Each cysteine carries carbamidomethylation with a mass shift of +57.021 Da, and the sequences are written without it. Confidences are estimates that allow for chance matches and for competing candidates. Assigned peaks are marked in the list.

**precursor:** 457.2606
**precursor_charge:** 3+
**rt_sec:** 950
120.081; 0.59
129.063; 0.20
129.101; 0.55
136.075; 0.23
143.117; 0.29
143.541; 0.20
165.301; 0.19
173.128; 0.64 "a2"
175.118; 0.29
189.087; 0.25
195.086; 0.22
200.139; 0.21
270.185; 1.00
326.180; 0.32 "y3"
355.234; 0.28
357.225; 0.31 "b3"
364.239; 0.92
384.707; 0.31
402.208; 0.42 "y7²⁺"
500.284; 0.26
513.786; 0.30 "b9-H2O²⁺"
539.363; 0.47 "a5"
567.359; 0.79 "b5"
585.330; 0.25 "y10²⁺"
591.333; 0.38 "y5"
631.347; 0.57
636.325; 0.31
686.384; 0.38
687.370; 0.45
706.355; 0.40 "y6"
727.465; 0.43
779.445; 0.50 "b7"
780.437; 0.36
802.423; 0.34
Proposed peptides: {"SLRPLPDKHHGL": "99%"}
Precursor mass error: -1.9 ppm | Matched intensity: 35% | Neutral mass: 1368.760 Da | Cleavage: one end was not made by the enzyme | Order not shown by the fragments: S1-L2, P4-L5, K8-H9, H10-L12

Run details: The sample was digested using trypsin. Precursors were fragmented using HCD; instrument: Orbitrap Exploris 480.